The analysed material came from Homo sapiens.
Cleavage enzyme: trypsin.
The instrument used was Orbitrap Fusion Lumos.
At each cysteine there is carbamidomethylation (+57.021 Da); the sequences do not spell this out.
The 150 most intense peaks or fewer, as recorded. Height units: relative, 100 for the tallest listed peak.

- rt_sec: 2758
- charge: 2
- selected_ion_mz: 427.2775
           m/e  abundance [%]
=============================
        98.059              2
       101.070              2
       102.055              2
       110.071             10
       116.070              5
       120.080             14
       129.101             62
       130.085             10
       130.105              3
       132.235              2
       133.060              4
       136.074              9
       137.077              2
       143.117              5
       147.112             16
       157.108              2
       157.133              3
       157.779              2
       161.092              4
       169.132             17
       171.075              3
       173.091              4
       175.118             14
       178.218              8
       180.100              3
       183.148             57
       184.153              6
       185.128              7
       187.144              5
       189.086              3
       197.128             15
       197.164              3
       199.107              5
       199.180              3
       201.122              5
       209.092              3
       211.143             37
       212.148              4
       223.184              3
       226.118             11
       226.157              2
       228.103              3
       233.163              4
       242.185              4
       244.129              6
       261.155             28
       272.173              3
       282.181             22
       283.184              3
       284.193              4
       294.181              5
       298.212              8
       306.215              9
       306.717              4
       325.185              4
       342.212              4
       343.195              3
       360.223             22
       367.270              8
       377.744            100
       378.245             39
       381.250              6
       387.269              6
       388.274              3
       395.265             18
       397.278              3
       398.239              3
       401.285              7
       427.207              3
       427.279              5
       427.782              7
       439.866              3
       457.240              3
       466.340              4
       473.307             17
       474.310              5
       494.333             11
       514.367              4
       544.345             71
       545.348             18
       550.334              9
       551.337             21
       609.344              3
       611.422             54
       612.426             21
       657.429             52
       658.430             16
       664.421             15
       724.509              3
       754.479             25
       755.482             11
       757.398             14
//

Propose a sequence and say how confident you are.
VPLAIVNK
Confidence: 0.99

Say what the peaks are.
y1 = 147.112; y2 = 261.155; y3 = 360.223; y4 = 473.307; y5 = 544.345; y6 = 657.429; y7 = 754.479; y7^2+ = 377.744; b2 = 197.128; b4 = 381.250; b5 = 494.333; y1-18 = 129.101; y1-17 = 130.085; y2-17 = 244.129; y3-18 = 342.212; y3-17 = 343.195; a2 = 169.132; a5 = 466.340; prec^2+ = 427.279; internal-LA-28 = 157.133; internal-PL-28 = 183.148; internal-LA = 185.128; internal-PL = 211.143; internal-PLA = 282.181; internal-LAI = 298.212; internal-PLAI = 395.265; internal-LAIV = 397.278; internal-AIVN = 398.239; y1-18 M+1 = 130.105; internal-PL-28 M+1 = 184.153; internal-PL M+1 = 212.148; internal-PLA M+1 = 283.184; y7^2+ M+1 = 378.245; y4 M+1 = 474.310; y5 M+1 = 545.348; y6 M+1 = 658.430; y7 M+1 = 755.482